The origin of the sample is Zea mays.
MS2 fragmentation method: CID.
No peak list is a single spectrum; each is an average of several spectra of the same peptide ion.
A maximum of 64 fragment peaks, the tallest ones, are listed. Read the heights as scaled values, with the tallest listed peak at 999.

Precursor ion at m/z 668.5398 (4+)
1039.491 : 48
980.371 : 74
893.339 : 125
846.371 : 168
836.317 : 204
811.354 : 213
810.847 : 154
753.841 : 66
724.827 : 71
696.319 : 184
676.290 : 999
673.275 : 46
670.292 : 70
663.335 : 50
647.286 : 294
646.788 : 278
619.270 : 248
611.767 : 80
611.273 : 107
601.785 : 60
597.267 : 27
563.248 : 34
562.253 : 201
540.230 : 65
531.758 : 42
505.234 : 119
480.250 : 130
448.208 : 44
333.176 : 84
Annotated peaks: {"448.208": "y4", "505.234": "y5", "562.253": "y6", "619.270": "y7", "676.290": "y8", "836.317": "y9", "893.339": "y10", "980.371": "y11", "480.250": "b5", "611.273": "b11++", "646.788": "b12++", "696.319": "b13++", "724.827": "b14++", "810.847": "b16++", "846.371": "b17++", "563.248": "y6 isotope", "611.767": "b11++ isotope", "647.286": "b12++ isotope", "811.354": "b16++ isotope"}
Peptide candidates: {"AALSHPAHEFC(+57.02)AVGGDASGC(+57.02)GGGGDGTR": "99%"}
Modified residues: carbamidomethylation on C11 and carbamidomethylation on C20; Elemental formula: C107H163N37O40S2; Bond coverage: 14 of 27; Order not shown by the fragments: A1-H5, P6-C11, G15-D16, D25-R28